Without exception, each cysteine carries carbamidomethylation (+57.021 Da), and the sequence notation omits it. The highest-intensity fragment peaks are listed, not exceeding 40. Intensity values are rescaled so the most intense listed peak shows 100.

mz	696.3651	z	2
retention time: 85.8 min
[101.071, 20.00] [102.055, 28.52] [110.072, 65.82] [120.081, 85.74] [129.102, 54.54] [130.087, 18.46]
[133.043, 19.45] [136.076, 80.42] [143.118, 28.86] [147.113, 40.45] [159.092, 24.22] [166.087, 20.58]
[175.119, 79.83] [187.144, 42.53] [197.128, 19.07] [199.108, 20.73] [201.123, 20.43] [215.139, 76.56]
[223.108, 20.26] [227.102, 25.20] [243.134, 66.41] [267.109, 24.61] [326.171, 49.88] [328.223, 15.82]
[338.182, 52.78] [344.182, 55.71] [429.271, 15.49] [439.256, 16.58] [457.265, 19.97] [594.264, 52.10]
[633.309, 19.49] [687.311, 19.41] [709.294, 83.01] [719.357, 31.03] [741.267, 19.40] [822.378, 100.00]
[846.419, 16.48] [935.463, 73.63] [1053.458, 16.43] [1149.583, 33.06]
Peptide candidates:
1) IETILLDATCSR: 0.99
Modifications: only the fixed ones | Error: +2.2 ppm | Share of listed intensity explained: 50% | Protein match: Polyadenylate-binding protein-interacting protein 1 (paip1, A0A8C4FBK2) | Residues: 323-334 | Species: Dicentrarchus labrax | Observed mass: 1390.716 Da | Order not shown by the fragments: I1-E2, A8-S11
Peak labels: 175.12 -> y1+ | 594.26 -> y5+ | 709.29 -> y6+ | 822.38 -> y7+ | 935.46 -> y8+ | 1149.58 -> y10+ | 243.13 -> b2+ | 344.18 -> b3+ | 457.27 -> b4+ | 326.17 -> b3-H2O+ | 439.26 -> b4-H2O+ | 215.14 -> a2+ | 429.27 -> a4+ | 328.22 -> internal-TIL | 102.06 -> Imm-E | 133.04 -> Imm-C(cam)

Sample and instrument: Source organism: Dicentrarchus labrax. The sample: material: liver; time: 85 days of feeding. Digested with trypsin. Acquisition instrument: Q Exactive.